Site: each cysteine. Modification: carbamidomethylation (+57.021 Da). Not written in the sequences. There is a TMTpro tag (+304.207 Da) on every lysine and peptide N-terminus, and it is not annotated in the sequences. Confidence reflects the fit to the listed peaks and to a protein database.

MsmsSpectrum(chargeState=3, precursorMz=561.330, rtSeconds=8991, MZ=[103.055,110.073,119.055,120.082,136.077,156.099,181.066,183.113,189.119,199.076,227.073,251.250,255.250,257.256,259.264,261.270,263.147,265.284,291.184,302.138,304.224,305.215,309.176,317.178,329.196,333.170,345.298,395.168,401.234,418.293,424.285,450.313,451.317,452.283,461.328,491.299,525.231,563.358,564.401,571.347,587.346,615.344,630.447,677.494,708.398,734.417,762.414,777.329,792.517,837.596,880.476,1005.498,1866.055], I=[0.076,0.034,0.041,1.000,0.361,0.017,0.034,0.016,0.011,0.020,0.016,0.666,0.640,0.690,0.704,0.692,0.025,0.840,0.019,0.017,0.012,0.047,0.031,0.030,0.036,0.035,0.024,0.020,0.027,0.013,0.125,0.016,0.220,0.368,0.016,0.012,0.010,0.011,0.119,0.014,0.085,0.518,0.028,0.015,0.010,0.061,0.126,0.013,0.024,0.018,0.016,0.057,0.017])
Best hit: FYFQDLIK (99%)
Modifications: only the fixed ones | Chemical formula: C70[13C]14H126N12[15N]4O19 | Calculated mass: 1680.9736 Da | Share of listed intensity explained: 39% | Bonds covered: 7 of 7 | Observed mass: 1680.968 Da | Stretches of unproven order: none
Peak assignments: Imm-F = 120.082; b2 = 615.344; b1 = 452.283; Imm-Y = 136.077; y1 = 451.317; b3 = 762.414; a1 = 424.285; y2 = 564.401; a2 = 587.346; a3 = 734.417; b5 = 1005.498; whole tag = 305.215; y4 = 792.517; y3 = 677.494

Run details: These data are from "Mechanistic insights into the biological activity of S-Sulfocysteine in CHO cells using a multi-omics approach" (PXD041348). The sample was taken from Cricetulus griseus. Conditions of this sample: run type: fraction series; strain: CHO-K1 GS; material: cells; extract: tryptic peptides, high pH reversed-phase fraction; fraction: fraction 4. Enzyme: trypsin. The mass spectrometer used for acquisition was timsTOF Pro.